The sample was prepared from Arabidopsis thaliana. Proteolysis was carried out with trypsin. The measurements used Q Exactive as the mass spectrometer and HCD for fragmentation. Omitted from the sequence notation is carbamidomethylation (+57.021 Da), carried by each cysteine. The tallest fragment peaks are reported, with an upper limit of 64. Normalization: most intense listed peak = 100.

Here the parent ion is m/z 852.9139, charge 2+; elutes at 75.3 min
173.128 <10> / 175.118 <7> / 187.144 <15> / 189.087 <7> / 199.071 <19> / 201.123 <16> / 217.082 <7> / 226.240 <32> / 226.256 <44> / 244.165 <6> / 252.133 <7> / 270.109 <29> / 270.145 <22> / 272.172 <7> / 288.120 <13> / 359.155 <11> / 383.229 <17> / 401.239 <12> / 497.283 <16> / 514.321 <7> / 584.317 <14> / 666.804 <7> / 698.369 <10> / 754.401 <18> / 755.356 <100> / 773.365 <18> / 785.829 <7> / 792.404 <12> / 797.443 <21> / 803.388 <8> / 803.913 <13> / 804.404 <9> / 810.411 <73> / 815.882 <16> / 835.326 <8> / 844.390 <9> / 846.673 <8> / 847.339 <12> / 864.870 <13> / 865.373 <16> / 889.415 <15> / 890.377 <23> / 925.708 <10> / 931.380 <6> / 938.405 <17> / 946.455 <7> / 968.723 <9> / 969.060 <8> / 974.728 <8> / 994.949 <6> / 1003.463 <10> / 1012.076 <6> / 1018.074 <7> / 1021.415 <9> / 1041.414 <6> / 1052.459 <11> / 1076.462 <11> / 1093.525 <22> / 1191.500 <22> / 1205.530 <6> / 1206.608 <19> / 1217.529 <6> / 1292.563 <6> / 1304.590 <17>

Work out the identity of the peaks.
y2 at 272.172; y4 at 497.283; y5 at 584.317; y7 at 810.411; y10 at 1191.500; y11 at 1304.590; y14^2 at 803.388; b2 at 201.123; b4 at 401.239; b5 at 514.321; y7-H2O at 792.404; y10-H3PO4 at 1093.525; y11-H3PO4 at 1206.608; b3-H2O at 270.145; b4-H2O at 383.229; b7-H3PO4 at 698.369; b8-H3PO4 at 797.443; a2 at 173.128; precursor-NH3^2 at 844.390

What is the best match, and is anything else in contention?
VTSIIDS[+79.9663]VPESPQRP (confidence 95%)

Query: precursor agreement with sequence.
Calculated m/z: 852.9138; error: +0.1 ppm.

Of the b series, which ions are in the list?
b2, b4 and b5.

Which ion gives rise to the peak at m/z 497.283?
m/z 497.283, ion y4, the last 4 residues (PQRP), charge 1+.